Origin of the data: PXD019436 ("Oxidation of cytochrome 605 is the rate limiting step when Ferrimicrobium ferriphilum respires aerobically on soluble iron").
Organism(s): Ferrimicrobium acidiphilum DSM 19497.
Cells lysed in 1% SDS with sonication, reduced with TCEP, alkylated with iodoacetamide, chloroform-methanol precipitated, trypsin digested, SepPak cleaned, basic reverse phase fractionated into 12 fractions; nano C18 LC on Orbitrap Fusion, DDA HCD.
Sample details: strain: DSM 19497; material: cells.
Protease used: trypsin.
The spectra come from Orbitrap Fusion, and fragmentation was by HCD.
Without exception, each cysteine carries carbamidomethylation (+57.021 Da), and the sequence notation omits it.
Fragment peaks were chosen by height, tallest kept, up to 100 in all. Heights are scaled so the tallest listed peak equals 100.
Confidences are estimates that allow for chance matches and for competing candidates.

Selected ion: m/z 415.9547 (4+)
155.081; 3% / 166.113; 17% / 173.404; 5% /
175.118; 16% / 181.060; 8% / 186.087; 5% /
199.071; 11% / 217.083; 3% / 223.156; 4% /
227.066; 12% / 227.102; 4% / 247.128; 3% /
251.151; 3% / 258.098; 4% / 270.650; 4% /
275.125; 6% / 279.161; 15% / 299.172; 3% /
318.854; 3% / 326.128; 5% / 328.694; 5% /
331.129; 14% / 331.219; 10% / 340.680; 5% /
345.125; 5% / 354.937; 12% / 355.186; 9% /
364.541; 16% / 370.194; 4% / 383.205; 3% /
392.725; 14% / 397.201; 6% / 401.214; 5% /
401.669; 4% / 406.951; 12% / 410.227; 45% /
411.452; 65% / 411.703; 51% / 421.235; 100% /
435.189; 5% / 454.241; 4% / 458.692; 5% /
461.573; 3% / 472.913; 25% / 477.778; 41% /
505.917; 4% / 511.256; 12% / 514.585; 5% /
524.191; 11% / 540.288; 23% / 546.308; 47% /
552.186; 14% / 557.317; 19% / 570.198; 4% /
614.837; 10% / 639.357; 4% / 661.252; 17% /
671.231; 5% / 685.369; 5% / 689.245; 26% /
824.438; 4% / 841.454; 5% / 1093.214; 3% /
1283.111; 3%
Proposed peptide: EDGMHHLGGAVPERR, 0.99
PTMs: none
Error: -0.2 ppm
Bonds covered: 12 of 14
Precursor neutral mass: 1659.790 Da
Order taken from the database: G9-A10, P12-E13
Peak labels:
166.113  y_2++
175.118  y_1
186.087  internal-GGA
217.083  a_2
223.156  internal-HL-CO
227.066  b_2-H2O
227.102  internal-PE
247.128  internal-HH-CO
251.151  internal-HL
270.650  y_4-NH3++
275.125  internal-HH
279.161  y_4++
299.172  internal-LGGA
318.854  y_9+++
326.128  internal-GMH
328.694  y_5++
331.219  y_2
340.680  y_12++++
345.125  b_6-H2O++
354.937  y_13++++
355.186  y_13++++ isotope
364.541  y_10+++
383.205  internal-PER
392.725  y_7++
401.669  b_7-H2O++
410.227  y_11+++
411.452  prec-H2O++++
411.703  prec-NH3++++
421.235  y_8++
458.692  b_9-H2O++
472.913  y_13+++
477.778  y_9++
511.256  y_14+++
540.288  y_4-NH3
546.308  y_10++
552.186  b_5-H2O
557.317  y_4
570.198  b_5
614.837  y_11++
639.357  y_5-NH3
689.245  b_6-H2O
824.438  y_8-NH3
841.454  y_8